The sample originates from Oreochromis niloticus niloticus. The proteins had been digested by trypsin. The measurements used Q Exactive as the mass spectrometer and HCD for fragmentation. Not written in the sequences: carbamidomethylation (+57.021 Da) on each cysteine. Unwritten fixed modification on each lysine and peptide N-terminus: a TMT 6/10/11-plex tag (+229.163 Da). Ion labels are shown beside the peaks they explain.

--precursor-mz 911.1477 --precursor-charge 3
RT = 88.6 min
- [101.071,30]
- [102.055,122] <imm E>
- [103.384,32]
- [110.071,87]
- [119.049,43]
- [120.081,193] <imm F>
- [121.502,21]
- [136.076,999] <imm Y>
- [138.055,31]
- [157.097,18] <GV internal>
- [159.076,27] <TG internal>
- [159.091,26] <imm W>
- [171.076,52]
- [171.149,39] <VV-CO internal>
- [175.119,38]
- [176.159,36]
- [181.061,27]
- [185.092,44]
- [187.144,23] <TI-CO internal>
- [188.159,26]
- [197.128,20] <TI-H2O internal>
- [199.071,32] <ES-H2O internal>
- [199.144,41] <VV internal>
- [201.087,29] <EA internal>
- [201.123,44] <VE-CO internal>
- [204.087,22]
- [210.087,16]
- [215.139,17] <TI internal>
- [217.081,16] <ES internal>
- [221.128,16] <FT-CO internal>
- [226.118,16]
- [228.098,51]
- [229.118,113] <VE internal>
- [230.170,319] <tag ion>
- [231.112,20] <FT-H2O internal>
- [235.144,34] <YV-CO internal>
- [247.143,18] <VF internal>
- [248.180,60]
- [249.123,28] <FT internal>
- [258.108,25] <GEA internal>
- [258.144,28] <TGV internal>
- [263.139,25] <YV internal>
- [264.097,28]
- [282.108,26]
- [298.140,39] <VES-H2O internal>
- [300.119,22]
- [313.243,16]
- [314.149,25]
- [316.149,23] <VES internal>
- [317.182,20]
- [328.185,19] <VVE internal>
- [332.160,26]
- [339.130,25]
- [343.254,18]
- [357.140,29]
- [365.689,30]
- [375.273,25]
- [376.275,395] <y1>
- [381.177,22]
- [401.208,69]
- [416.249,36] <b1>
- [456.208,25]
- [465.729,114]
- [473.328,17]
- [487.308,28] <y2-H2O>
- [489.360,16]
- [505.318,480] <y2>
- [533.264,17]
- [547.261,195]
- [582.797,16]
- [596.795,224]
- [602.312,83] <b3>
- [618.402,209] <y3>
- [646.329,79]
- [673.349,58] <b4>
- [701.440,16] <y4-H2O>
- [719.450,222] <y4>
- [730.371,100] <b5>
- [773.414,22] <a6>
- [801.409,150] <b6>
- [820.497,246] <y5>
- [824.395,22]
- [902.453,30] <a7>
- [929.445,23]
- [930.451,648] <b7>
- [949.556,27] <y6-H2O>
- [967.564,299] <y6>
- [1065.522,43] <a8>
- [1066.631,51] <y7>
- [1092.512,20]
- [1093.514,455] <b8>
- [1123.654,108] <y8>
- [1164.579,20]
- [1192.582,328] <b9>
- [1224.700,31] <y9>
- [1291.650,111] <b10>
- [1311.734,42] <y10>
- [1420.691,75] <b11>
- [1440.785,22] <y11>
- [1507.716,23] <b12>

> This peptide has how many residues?
The peptide is 21 residues long.

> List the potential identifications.
WGEAGAEYVVESTGVFTTIEK (very high)

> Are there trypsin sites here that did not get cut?
No missed cleavages.

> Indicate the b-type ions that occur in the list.
b1, b3, b4, b5, b6, b7, b8, b9, b10, b11 and b12.